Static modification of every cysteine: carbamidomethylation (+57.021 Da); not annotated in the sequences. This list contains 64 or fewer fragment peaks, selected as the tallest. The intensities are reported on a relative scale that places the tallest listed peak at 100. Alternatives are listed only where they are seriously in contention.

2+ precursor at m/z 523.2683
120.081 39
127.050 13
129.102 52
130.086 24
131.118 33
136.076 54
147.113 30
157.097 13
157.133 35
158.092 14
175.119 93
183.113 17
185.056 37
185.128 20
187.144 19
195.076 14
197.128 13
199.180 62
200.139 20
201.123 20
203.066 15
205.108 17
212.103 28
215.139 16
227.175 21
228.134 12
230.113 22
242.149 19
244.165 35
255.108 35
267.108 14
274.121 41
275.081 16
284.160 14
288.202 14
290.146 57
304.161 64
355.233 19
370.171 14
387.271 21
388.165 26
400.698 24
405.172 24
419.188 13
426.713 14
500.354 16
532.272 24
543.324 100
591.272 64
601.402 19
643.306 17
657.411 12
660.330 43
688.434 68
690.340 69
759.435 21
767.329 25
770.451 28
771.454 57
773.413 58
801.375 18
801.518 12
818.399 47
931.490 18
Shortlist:
* (carb)-TQLQLDER, 90%
Formula: C42H72N14O17
Calculated monoisotopic mass: 1044.5200 Da
Precursor error: +2.0 ppm
Matched intensity: 19%
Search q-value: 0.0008
Source protein: Tricarboxylate transport protein, mitochondrial (SLC25A1, P53007)
Location: 51-58
Taxon: Homo sapiens
Annotation: 175.119 = y1; 304.161 = y2; 773.413 = y6; 660.330 = y5; 255.108 = b2-H2O; 532.272 = y4; 643.306 = y5-NH3; 158.092 = y1-NH3; 419.188 = y3

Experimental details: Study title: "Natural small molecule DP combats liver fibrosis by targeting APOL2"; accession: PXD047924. The biological material was derived from Homo sapiens. The sample: strain: LX-2; material: hepatic stellate cells (live-cell labeling); comparison: 20 µM DP-PT probe versus 20 µM DP-PT probe plus 100 µM DP. Digestion protease: trypsin. The mass spectrometer used was Q Exactive, with HCD as the fragmentation method.